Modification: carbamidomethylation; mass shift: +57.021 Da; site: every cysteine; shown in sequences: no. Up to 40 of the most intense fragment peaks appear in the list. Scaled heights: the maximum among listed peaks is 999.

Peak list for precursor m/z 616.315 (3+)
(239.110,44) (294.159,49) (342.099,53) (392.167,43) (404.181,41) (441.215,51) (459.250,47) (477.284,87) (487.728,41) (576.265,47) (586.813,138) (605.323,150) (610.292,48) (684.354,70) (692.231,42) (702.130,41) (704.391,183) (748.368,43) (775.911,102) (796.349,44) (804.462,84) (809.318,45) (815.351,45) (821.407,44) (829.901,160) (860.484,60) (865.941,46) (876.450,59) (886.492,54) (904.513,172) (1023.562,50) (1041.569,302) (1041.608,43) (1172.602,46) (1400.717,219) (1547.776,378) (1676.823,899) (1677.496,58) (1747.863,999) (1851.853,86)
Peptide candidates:
#1 VAEFDLMHTVVESLTR (prob. 0.99)
Mods: none
Molecular formula: C81H131N21O26S
Cleavages seen: 9 of 15
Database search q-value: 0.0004
From protein: Collagen alpha-1(XIV) chain (Col14a1, Q80X19)
Organism: Mus musculus
Observed mass: 1845.923 Da
Residues the ladder does not order: D5-L6, T9-V10, E12-R16
Labelled peaks: y5-H2O(2+) = 294.159, y4-NH3 = 459.250, y10(2+) = 586.813, y5 = 605.323, y6 = 704.391, y14-H2O(2+) = 829.901, y8-H2O = 886.492, y8 = 904.513, y9-H2O = 1023.562, y9 = 1041.569, y10 = 1172.602, y12 = 1400.717, y13 = 1547.776, y14 = 1676.823, y15 = 1747.863

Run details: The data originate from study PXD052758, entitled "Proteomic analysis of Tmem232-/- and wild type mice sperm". The biological material was derived from Mus musculus. The sample: material: sperm from caudal epididymis; time: 8 weeks old; multiplexed genotypes: Tmem232 knockout and wild type. Digestion of the proteins employed trypsin. The mass spectrometer used for acquisition was timsTOF Pro. Multiply charged fragments may be listed at their singly charged m/z, since the data were charge-deconvoluted.